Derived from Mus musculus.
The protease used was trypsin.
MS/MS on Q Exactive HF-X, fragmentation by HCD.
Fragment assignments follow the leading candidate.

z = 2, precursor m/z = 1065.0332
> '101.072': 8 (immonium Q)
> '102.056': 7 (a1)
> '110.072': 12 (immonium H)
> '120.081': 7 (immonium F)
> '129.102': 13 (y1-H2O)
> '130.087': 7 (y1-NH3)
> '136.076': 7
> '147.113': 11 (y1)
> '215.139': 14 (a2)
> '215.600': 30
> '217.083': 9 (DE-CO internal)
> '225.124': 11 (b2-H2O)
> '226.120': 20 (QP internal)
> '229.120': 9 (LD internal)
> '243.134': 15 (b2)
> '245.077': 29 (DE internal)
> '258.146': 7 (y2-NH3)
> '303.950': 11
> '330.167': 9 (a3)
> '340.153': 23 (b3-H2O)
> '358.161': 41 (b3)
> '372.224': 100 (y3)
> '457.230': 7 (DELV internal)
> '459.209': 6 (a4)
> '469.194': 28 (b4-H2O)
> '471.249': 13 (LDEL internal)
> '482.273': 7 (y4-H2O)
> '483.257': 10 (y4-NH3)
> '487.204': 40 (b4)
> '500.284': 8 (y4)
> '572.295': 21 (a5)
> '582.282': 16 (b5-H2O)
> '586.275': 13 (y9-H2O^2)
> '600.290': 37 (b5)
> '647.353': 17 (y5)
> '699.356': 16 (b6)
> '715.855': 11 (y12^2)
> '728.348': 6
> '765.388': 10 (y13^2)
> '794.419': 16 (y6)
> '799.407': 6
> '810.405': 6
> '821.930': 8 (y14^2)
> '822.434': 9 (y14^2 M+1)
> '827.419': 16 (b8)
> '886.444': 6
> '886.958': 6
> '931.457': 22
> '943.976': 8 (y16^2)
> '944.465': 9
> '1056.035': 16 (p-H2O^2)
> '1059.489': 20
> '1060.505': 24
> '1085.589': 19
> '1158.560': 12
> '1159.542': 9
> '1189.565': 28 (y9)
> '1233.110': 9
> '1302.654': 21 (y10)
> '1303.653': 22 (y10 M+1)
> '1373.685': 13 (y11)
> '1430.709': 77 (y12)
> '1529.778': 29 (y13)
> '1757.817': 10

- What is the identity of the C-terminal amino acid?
  Residue: lysine (K).

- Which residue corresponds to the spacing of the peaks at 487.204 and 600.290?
  For a gap of 113.086, the match is leucine or isoleucine (L/I), with residue mass 113.084.

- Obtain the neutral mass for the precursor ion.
  Computed: 2128.052 Da. Method: (m/z − 1.00728) × 2.

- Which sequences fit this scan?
  1) ELDELVGAIEEHFFQPQK [99%]